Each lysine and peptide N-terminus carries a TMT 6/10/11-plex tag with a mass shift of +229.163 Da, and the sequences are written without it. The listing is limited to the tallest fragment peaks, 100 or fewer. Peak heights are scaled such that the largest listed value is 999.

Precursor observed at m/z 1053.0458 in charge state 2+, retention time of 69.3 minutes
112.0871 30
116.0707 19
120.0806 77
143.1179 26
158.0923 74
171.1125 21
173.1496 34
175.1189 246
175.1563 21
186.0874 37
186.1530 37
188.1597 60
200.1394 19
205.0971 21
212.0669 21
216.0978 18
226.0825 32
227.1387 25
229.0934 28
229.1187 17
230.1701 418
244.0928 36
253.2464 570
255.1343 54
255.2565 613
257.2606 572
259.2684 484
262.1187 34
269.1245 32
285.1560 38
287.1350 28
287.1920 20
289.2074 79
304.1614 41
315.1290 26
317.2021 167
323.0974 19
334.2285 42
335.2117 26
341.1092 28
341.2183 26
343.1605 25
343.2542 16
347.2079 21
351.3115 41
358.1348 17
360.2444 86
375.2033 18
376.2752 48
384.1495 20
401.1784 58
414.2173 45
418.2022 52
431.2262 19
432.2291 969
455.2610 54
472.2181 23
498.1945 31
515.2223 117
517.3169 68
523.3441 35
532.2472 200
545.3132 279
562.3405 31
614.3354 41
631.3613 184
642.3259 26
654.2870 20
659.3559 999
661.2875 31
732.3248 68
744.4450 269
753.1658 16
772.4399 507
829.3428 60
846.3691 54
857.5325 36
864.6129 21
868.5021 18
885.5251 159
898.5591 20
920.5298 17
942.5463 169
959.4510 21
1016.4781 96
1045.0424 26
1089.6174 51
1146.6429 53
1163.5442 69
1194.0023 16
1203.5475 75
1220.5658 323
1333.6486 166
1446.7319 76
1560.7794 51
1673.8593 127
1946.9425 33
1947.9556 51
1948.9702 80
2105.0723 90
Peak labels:
m/z 175.1189: y(1) +R
m/z 304.1614: y(2) +E
m/z 418.2022: y(3) +N
m/z 532.2472: y(4) +N
m/z 661.2875: y(5) +E
m/z 732.3248: y(6) +A
m/z 846.3691: y(7) +N
m/z 959.4510: y(8) +I
m/z 1016.4781: y(9) +G
m/z 1163.5442: y(10) +F
m/z 1220.5658: y(11) +G
m/z 1333.6486: y(12) +I
m/z 1446.7319: y(13) +L
m/z 1560.7794: y(14) +N
m/z 1673.8593: y(15) +L
m/z 317.2021: b(1) +S
m/z 432.2291: b(2) +D
m/z 545.3132: b(3) +L
m/z 659.3559: b(4) +N
m/z 772.4399: b(5) +L
m/z 885.5251: b(6) +I
m/z 942.5463: b(7) +G
m/z 1089.6174: b(8) +F
m/z 1146.6429: b(9) +G
m/z 158.0923: y(1)-NH3
m/z 287.1350: y(2)-NH3
m/z 401.1784: y(3)-NH3
m/z 515.2223: y(4)-NH3
m/z 829.3428: y(7)-NH3
m/z 1203.5475: y(11)-NH3
m/z 414.2173: b(2)-H2O
m/z 642.3259: b(4)-NH3
m/z 868.5021: b(6)-NH3
m/z 289.2074: a(1)
m/z 517.3169: a(3)
m/z 631.3613: a(4)
m/z 744.4450: a(5)
m/z 857.5325: a(6)
m/z 2105.0723: p
m/z 143.1179: int IG-CO
m/z 171.1125: int IG
m/z 186.0874: int NA
m/z 205.0971: int GF
m/z 216.0978: int EN-CO
m/z 226.0825: int EN-H2O
m/z 229.0934: int NN
m/z 229.1187: int DL
m/z 244.0928: int EN
m/z 262.1187: int GFG
m/z 285.1560: int GIN
m/z 315.1290: int NAE
m/z 341.2183: int LNL
m/z 343.1605: int DLN
m/z 358.1348: int ENN
m/z 375.2033: int IGFG
m/z 112.0871: R-NH3 immonium
m/z 120.0806: F immonium
m/z 230.1701: intact tag
Potential peptides: {"SDLNLIGFGINAENNER": "99%"}
Mass error: +0.9 ppm; Bonds covered: 16 of 16; Observed mass: 2104.077 Da; Order taken from the database: none

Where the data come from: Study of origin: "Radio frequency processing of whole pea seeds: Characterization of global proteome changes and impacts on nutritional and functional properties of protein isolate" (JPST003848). The sample analysed here came from Lathyrus oleraceus subsp. oleraceus. The sample: material: seed protein isolate. Proteins were subjected to digestion with trypsin. MS used: Q Exactive.